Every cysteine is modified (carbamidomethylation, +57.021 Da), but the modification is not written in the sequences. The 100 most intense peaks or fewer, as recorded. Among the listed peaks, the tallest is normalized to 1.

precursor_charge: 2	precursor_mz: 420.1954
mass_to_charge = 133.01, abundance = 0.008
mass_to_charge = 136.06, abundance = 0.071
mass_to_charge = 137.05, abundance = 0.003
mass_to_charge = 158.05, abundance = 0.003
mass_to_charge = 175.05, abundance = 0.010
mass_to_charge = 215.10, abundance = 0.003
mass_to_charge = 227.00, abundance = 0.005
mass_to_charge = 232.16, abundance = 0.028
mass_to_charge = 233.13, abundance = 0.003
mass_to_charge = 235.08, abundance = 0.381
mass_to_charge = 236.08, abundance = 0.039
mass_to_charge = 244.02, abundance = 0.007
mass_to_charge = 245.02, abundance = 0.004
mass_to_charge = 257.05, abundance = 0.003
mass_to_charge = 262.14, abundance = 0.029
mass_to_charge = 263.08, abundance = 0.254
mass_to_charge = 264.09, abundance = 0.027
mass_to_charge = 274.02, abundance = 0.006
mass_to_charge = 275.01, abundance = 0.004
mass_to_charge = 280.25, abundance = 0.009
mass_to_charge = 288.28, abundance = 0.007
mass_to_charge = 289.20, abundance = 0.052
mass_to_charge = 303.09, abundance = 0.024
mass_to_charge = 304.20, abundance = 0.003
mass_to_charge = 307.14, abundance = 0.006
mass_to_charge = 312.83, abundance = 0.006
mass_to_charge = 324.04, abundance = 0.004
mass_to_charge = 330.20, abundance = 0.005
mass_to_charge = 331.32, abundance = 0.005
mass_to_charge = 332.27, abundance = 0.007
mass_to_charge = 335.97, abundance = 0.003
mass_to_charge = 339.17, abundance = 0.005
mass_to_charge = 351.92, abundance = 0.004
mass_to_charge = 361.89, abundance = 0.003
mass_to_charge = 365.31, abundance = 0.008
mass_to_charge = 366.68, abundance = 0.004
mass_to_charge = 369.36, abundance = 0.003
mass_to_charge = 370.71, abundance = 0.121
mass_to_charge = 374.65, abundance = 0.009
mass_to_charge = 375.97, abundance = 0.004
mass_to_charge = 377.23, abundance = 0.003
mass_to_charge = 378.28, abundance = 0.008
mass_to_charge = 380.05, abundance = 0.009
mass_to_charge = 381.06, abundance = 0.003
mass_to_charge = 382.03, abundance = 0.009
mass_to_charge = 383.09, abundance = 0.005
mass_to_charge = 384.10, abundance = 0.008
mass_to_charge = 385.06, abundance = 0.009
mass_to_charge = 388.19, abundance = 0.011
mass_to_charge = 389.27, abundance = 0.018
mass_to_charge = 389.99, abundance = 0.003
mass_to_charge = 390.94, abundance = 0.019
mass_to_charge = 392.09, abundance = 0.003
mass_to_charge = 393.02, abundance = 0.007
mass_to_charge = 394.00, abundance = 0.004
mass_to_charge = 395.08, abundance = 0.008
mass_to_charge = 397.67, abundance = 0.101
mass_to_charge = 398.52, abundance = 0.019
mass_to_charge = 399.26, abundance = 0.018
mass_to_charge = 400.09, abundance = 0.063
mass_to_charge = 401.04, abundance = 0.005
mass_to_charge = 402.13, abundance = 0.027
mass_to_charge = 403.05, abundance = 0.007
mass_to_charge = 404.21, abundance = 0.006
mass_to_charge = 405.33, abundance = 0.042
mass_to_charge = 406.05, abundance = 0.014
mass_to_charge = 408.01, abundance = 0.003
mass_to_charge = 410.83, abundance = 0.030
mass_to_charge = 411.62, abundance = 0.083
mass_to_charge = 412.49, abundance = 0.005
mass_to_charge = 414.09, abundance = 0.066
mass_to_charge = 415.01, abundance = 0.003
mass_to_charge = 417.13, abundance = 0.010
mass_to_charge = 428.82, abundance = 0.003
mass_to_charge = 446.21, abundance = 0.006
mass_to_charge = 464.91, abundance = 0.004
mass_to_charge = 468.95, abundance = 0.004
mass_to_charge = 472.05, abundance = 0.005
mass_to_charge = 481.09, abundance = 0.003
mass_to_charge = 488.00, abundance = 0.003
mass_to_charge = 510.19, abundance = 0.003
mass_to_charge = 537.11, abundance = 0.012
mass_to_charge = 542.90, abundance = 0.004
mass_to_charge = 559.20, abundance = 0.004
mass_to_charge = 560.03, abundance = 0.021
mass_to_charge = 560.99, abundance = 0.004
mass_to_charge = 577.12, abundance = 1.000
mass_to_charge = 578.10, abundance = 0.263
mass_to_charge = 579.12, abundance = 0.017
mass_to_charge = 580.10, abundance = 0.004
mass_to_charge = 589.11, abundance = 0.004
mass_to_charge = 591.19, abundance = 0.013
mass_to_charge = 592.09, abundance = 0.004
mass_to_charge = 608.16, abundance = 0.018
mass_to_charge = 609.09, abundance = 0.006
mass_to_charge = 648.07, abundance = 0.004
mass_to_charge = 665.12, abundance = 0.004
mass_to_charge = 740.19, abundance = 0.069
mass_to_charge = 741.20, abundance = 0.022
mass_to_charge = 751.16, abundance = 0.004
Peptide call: VYCNAGR
Confidence: almost certain
Lower-ranked matches: none close
PTMs: only the fixed ones; Elemental formula: C34H54N12O11S; Theoretical neutral mass: 838.3756 Da; Intensity explained: 72%; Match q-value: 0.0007; Protein match: Thiosulfate sulfurtransferase PspE (pspE, P23857); Neutral mass: 838.376 Da; Stretches of unproven order: C3-N4, G6-R7
Fragment ions: y5 at 577.12, a2 at 235.08, y5 isotope at 578.10, b2 at 263.08, y6 2+ at 370.71, imm(Y) at 136.06, y6 at 740.19, y4-NH3 at 400.09, y5 2+ at 289.20, y2 at 232.16, y3 at 303.09, y6 isotope at 741.20, y5-NH3 at 560.03, y4-NH3 isotope at 401.04, y5-NH3 isotope at 560.99

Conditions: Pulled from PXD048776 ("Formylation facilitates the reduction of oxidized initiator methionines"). The sample derives from Escherichia coli. Sample details: method: C18 nanoLC, Orbitrap Fusion Lumos, positive mode, DDA CID. The sample was digested using trypsin. Fragmented using CID. Fragment masses are of low resolution, good to about 0.5 m/z.